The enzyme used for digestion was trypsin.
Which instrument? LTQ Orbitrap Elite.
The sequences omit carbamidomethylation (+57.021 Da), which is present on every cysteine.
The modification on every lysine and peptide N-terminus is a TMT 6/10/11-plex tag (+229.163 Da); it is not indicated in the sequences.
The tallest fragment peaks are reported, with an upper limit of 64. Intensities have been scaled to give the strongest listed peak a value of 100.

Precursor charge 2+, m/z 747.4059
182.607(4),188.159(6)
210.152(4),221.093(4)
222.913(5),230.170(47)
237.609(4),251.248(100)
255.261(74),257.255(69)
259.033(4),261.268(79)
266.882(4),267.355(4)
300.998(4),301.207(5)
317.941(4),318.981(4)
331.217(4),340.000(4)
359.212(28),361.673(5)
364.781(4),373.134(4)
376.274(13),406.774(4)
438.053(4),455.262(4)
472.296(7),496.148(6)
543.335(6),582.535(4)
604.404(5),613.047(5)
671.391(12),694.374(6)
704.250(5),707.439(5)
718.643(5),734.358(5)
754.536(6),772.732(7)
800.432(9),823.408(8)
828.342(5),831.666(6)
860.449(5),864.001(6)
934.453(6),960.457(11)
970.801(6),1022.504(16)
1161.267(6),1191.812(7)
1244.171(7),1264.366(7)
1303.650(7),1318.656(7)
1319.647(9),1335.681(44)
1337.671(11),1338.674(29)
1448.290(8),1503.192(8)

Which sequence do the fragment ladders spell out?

The precursor has m/z 747.4059 and charge 2+, which gives a neutral mass of 1492.797 Da.

Take water plus a proton (19.018) as the start and read the y series from the C-terminus:
y1 376.274: +357.256 = K(+229.16)
y? 694.374: +318.100 = a gap, left open
y? 823.408: +129.034 = E
y? 1022.504: +199.096 = possibly A + Q
MH+ exceeds the last y ion by 471.30, corresponding to possibly E + L/I, after taking off the terminal +229.16

b series | from N-terminus | start H+ (1.007):
b1 359.212: +358.205 = E with the terminal +229.16
b2 472.296: +113.084 = L/I
b3 543.335: +71.039 = A
b4 671.391: +128.056 = Q
b5 800.432: +129.041 = E
b6 960.457: +160.025 = C(+57.02)
Step from the last b ion to MH+ less water: 515.34 = a gap, left open

The complement of y 376.274 lies 158.08 from b 960.457: possibly A + S, or G + T

The steps fix ELAQEC{158.08}K, where a mass stands for residues that they leave open. Mass does not tell L from I, so L stands for either.

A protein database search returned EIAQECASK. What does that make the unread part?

Gap 158.08 -> AS (158.069)
Whole peptide: calculated 1492.796 Da, measured 1492.797.

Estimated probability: 0.99
Peak labels: 230.170: cleaved tag, 331.217: a1, 359.212: b1, 376.274: y1, 472.296: b2, 543.335: b3, 671.391: b4, 694.374: y4, 800.432: b5, 823.408: y5, 934.453: y6-17, 960.457: b6, 1022.504: y7